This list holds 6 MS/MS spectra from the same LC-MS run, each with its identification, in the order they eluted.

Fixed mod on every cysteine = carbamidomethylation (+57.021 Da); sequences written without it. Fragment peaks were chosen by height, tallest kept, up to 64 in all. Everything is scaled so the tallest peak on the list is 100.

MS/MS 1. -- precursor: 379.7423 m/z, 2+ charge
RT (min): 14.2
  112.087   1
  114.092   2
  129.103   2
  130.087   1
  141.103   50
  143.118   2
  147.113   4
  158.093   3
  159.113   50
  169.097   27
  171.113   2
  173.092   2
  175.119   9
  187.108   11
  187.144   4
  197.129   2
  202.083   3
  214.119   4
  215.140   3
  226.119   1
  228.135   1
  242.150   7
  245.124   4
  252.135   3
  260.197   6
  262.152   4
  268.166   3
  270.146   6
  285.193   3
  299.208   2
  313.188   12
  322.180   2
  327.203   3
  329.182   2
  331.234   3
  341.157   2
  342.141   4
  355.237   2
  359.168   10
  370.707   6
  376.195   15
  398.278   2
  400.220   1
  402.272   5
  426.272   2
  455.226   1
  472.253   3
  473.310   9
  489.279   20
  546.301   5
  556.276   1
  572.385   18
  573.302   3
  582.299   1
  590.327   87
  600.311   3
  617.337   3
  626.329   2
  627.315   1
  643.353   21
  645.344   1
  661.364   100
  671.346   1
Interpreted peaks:
| m/z | ion |
|---|---|
| 129.103 | y1-H2O |
| 130.087 | y1-NH3 |
| 147.113 | y1 |
| 159.113 | a2 |
| 169.097 | b2-H2O |
| 187.108 | b2 |
| 214.119 | int(AAA) |
| 242.150 | int(VAA) |
| 260.197 | y2 |
| 268.166 | b3-H2O |
| 313.188 | int(VAAA) |
| 327.203 | int(AAAI) |
| 331.234 | y3 |
| 402.272 | y4 |
| 473.310 | y5 |
Proposed sequence: SVVAAAIK
Confidence: almost certain, 99%
Precursor mass error: +0.3 ppm
Precursor neutral mass: 757.470 Da

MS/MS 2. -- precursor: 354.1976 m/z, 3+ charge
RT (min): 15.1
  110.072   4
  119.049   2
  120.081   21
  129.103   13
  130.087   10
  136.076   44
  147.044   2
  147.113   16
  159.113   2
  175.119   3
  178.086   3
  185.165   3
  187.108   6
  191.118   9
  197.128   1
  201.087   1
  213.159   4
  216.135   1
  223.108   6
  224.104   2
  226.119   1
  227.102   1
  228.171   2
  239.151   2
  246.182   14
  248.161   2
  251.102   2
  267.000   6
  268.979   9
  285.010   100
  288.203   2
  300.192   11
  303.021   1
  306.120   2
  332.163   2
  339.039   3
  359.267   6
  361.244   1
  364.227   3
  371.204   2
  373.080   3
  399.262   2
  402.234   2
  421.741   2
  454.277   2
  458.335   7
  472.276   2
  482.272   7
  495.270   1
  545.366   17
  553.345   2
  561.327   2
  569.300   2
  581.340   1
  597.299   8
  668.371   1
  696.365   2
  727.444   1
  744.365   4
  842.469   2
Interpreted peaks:
| m/z | ion |
|---|---|
| 120.081 | F immonium |
| 129.103 | y1-H2O |
| 130.087 | y1-NH3 |
| 147.113 | y1 |
| 191.118 | a2 |
| 228.171 | y2-H2O |
| 246.182 | y2 |
| 364.227 | y6^2+ |
| 371.204 | int(DVR) |
| 421.741 | y7^2+ |
| 472.276 | y4 |
| 482.272 | int(VRPE) |
| 495.270 | y8^2+ |
| 727.444 | y6 |
| 842.469 | y7 |
Proposed sequence: AFDVRPEVK
Confidence: almost certain, 99%
Precursor mass error: -0.3 ppm
Precursor neutral mass: 1059.571 Da

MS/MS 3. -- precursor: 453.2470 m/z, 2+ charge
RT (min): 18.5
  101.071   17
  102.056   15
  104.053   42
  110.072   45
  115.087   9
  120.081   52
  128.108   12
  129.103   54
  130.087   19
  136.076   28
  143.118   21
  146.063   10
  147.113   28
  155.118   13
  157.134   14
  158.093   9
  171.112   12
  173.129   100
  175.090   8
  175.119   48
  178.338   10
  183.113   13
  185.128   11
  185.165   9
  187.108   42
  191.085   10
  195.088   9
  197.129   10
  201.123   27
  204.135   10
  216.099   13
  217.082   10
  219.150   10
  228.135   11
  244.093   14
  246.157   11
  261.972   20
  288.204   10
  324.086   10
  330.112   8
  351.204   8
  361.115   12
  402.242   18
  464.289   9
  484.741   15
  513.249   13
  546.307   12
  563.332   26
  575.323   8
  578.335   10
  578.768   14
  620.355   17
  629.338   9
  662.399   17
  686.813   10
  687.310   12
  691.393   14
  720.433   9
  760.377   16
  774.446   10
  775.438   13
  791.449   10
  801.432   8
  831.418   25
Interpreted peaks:
| m/z | ion |
|---|---|
| 101.071 | Q immonium |
| 102.056 | E immonium |
| 120.081 | F immonium |
| 158.093 | y1-NH3 |
| 175.119 | y1 |
| 216.099 | a2 |
| 244.093 | b2 |
| 288.204 | y2 |
| 546.307 | y4-NH3 |
| 563.332 | y4 |
| 662.399 | y5 |
| 791.449 | y6 |
Proposed sequence: NEVFQLR
Confidence: almost certain, 99%
Precursor mass error: +3.1 ppm
Precursor neutral mass: 904.479 Da

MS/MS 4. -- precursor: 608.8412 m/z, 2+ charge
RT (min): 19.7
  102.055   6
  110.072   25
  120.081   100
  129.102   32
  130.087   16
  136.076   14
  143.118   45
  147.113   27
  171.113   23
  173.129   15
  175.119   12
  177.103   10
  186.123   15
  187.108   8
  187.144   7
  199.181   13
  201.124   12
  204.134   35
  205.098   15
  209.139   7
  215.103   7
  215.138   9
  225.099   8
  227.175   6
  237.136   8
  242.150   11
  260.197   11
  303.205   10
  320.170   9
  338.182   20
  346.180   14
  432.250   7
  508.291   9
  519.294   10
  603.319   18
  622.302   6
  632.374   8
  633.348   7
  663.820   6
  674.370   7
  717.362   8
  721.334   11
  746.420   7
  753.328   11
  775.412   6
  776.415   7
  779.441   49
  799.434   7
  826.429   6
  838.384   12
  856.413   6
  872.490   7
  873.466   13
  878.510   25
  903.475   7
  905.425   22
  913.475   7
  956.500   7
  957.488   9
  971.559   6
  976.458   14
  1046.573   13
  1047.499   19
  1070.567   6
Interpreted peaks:
| m/z | ion |
|---|---|
| 129.102 | y1-H2O |
| 130.087 | y1-NH3 |
| 143.118 | a2 |
| 147.113 | y1 |
| 171.113 | b2 |
| 260.197 | y2 |
| 519.294 | y4 |
| 633.348 | y5 |
| 746.420 | y6 |
| 826.429 | b8 |
| 957.488 | b9 |
| 1046.573 | y9 |
| 1070.567 | b10 |
Proposed sequence: GIGDKINQMIK
Confidence: almost certain, 99%
Precursor mass error: +2.7 ppm
Precursor neutral mass: 1215.668 Da
Likely co-fragmented peptide: ISHVFLSISGR (2+), giving y1 175.119, b2 201.124, b3 338.182, y6 632.374, y7 779.441, y8 878.510

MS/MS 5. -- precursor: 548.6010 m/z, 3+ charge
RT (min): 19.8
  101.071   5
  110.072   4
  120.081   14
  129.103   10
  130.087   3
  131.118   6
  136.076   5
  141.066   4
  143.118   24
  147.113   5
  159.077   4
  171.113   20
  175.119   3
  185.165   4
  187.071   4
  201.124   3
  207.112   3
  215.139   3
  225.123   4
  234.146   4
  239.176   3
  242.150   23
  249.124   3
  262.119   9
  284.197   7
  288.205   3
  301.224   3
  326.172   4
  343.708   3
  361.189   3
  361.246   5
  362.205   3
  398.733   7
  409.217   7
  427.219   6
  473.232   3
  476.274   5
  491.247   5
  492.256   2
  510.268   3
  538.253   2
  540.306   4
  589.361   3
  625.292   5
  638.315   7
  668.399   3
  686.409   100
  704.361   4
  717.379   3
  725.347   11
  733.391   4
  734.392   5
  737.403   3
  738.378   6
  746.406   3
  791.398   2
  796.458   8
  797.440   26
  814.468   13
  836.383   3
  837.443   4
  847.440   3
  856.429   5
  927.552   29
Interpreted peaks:
| m/z | ion |
|---|---|
| 101.071 | Q immonium |
| 120.081 | F immonium |
| 129.103 | y1-H2O |
| 130.087 | y1-NH3 |
| 147.113 | y1 |
| 159.077 | a2 |
| 187.071 | b2 |
| 234.146 | y2 |
| 362.205 | y3 |
| 473.232 | y4-H2O |
| 491.247 | y4 |
| 638.315 | y5 |
| 704.361 | b6 |
| 725.347 | y6 |
| 791.398 | b7 |
| 836.383 | y7-NH3 |
Proposed sequence: ADLKEFSQSFEQSK
Confidence: highly likely, 90%
Precursor mass error: -1.6 ppm
Precursor neutral mass: 1642.781 Da
Likely co-fragmented peptide: AVIQPLDTIK (2+), giving b2 171.113, b3 284.197, y3 361.246, y4 476.274, y6 686.409, y7 814.468, y8 927.552

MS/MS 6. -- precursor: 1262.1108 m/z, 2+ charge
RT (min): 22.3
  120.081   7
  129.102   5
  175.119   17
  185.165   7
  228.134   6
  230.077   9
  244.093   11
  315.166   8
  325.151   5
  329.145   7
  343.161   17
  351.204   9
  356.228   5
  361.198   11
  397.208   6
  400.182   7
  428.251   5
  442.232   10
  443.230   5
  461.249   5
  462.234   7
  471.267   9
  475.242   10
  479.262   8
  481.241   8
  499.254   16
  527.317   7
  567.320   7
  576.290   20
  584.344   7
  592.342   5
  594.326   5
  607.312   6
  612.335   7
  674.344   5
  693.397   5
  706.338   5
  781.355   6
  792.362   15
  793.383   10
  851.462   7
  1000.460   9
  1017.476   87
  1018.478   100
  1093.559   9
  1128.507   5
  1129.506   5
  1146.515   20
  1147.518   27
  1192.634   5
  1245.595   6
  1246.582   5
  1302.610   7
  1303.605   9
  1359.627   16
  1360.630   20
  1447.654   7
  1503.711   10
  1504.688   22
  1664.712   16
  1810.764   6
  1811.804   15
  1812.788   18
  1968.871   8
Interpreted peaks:
| m/z | ion |
|---|---|
| 120.081 | F immonium |
| 129.102 | y1-H2O |
| 244.093 | b2 |
| 351.204 | y3 |
| 461.249 | y4-H2O |
| 462.234 | y4-NH3 |
| 479.262 | y4 |
| 592.342 | y5 |
| 851.462 | y8 |
| 1093.559 | y10 |
| 1192.634 | y11 |
Proposed sequence: DQLNFQNNDELVNQSTAIQFGK
Confidence: highly likely, 90%
Precursor mass error: +1.3 ppm
Precursor neutral mass: 2522.207 Da
Likely co-fragmented peptide: VLDGGIGVFCGSGGVEPQSETNWR (2+), giving y1 175.119, y2 361.198, b5 442.232, y3 475.242, y4 576.290, b7 612.335, y6 792.362, y8 1017.476, y9 1146.515, y10 1245.595, y11 1302.610, y12 1359.627

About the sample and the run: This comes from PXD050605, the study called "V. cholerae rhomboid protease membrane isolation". Sample origin: Vibrio cholerae O1 biovar El Tor str. N16961. Cells lysed by French Press, membranes pelleted by ultracentrifugation, SDS-PAGE gel cut into 10 bands, in-gel trypsin digestion, nanoLC-MS/MS on Orbitrap Fusion Lumos, data-dependent acquisition. Conditions of this sample: strain: N16961; material: membrane fraction; fraction: gel band 10. The digestion used trypsin. Acquired on Orbitrap Fusion Lumos.